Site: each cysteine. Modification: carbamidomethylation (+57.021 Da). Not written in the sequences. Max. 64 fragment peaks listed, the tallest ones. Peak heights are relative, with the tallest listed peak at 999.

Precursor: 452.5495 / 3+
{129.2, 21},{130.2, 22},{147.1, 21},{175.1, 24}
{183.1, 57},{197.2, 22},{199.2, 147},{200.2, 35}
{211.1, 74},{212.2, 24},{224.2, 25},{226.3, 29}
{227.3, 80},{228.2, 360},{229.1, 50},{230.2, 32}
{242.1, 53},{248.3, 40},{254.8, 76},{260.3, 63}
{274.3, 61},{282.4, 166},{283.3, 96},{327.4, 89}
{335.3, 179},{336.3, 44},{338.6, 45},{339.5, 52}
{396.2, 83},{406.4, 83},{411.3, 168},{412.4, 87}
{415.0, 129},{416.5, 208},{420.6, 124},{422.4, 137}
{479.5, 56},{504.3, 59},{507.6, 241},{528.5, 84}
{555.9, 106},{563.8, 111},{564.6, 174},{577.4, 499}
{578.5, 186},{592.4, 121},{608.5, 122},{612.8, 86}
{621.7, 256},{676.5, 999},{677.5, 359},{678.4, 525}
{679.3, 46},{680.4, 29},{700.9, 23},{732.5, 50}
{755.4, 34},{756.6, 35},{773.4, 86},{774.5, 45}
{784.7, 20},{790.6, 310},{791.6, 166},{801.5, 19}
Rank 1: CSSVMLLGMMAR [about even]
Matched peaks:
{129.2, 21} "n/a",{130.2, 22} "n/a",{147.1, 21} "n/a",{175.1, 24} "y1"
{183.1, 57} "n/a",{197.2, 22} "n/a",{199.2, 147} "n/a",{200.2, 35} "n/a"
{211.1, 74} "n/a",{212.2, 24} "n/a",{224.2, 25} "n/a",{226.3, 29} "n/a"
{227.3, 80} "n/a",{228.2, 360} "y2-H2O",{229.1, 50} "n/a",{230.2, 32} "n/a"
{242.1, 53} "n/a",{248.3, 40} "b2",{254.8, 76} "n/a",{260.3, 63} "n/a"
{274.3, 61} "n/a",{282.4, 166} "n/a",{283.3, 96} "n/a",{327.4, 89} "n/a"
{335.3, 179} "b3",{336.3, 44} "n/a",{338.6, 45} "n/a",{339.5, 52} "n/a"
{396.2, 83} "b7++ or y7++",{406.4, 83} "n/a",{411.3, 168} "n/a",{412.4, 87} "n/a"
{415.0, 129} "n/a",{416.5, 208} "n/a",{420.6, 124} "n/a",{422.4, 137} "n/a"
{479.5, 56} "n/a",{504.3, 59} "n/a",{507.6, 241} "n/a",{528.5, 84} "n/a"
{555.9, 106} "b10++",{563.8, 111} "n/a",{564.6, 174} "n/a",{577.4, 499} "n/a"
{578.5, 186} "n/a",{592.4, 121} "n/a",{608.5, 122} "n/a",{612.8, 86} "n/a"
{621.7, 256} "n/a",{676.5, 999} "n/a",{677.5, 359} "n/a",{678.4, 525} "y6 or b6"
{679.3, 46} "n/a",{680.4, 29} "n/a",{700.9, 23} "n/a",{732.5, 50} "n/a"
{755.4, 34} "n/a",{756.6, 35} "n/a",{773.4, 86} "n/a",{774.5, 45} "n/a"
{784.7, 20} "n/a",{790.6, 310} "n/a",{791.6, 166} "n/a",{801.5, 19} "n/a"

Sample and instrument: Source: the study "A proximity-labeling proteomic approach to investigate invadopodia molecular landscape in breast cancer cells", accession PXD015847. Sample organism: Homo sapiens. Experimental condition: strain: MDA-MB-231; material: cells; extract: avidin pulldown of biotinylated proteins. Peptides were produced with trypsin as the protease. The mass spectrometer used for acquisition was LTQ Orbitrap Velos. Fragment tolerance: 0.5 m/z.